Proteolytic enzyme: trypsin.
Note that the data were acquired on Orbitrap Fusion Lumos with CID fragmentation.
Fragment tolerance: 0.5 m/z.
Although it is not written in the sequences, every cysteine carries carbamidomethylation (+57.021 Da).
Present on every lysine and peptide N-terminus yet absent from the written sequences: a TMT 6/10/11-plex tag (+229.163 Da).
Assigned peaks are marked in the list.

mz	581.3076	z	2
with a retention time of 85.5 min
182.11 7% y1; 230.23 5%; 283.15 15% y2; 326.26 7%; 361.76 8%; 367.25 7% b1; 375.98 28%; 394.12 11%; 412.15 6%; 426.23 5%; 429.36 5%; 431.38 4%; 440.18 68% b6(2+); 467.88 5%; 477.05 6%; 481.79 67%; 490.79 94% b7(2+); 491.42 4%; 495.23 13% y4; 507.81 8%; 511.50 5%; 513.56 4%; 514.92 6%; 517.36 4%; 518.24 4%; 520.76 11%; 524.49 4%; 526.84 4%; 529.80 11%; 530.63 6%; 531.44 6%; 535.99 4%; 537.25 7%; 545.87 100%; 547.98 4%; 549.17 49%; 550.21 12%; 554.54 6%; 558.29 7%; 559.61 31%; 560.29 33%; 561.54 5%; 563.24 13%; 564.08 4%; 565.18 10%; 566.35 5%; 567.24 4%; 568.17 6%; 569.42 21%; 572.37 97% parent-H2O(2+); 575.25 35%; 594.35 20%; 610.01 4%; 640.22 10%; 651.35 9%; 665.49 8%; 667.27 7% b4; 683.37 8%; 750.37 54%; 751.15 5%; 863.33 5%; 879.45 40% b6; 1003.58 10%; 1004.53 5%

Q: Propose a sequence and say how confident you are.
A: HNADLVTY
Match confidence: 95%
Also possible: nothing close

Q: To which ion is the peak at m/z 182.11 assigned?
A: The peak at m/z 182.11 is y1: the last residue (Y), charge 1+.

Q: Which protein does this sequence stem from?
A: Peripheral plasma membrane protein CASK (Cask, Q62915), residues 704 to 711.